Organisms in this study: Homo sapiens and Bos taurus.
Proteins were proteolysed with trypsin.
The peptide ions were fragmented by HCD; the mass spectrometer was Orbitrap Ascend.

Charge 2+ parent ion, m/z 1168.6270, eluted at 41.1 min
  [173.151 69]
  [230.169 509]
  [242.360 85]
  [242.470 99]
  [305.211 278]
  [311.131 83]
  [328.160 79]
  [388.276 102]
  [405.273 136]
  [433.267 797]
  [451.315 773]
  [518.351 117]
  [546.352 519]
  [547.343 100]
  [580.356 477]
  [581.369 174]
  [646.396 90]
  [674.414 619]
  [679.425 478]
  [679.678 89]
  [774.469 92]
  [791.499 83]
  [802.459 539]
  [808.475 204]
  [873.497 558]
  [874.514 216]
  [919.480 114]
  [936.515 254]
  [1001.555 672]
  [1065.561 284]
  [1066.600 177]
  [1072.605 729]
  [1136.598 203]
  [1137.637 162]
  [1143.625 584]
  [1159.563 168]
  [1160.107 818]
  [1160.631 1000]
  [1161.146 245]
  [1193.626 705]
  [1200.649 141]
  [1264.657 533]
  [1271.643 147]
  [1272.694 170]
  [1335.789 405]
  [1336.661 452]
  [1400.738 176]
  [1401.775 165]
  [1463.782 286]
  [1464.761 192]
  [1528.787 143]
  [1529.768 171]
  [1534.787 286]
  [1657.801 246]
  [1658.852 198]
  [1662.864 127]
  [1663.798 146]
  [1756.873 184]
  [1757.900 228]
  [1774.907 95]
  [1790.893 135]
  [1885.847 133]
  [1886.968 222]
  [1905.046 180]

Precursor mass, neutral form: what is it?
With 1.00728 as the proton mass, (m/z − 1.00728) × 2 = 2335.239 Da.

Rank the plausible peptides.
  [TMTpro]-QLQQAQAAGAEQEVEK[TMTpro], probability 99%

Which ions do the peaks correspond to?
y1 = 451.315 | y2 = 580.356 | y3 = 679.425 | y4 = 808.475 | y5 = 936.515 | y6 = 1065.561 | y7 = 1136.598 | y8 = 1193.626 | y9 = 1264.657 | y11 = 1463.782 | y12 = 1534.787 | y13 = 1662.864 | y14 = 1790.893 | b1 = 433.267 | b2 = 546.352 | b3 = 674.414 | b4 = 802.459 | b5 = 873.497 | b6 = 1001.555 | b7 = 1072.605 | b8 = 1143.625 | b9 = 1200.649 | b11 = 1400.738 | b12 = 1528.787 | b13 = 1657.801 | b14 = 1756.873 | y5-NH3 = 919.480 | y15-NH3 = 1886.968 | a1 = 405.273 | a2 = 518.351 | a4 = 774.469 | prec-NH3++ = 1160.107 | QQA internal = 328.160 | whole tag = 305.211

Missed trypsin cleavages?
Zero.

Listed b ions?
b1, b2, b3, b4, b5, b6, b7, b8, b9, b11, b12, b13 and b14.

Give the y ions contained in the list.
y1, y2, y3, y4, y5, y6, y7, y8, y9, y11, y12, y13 and y14.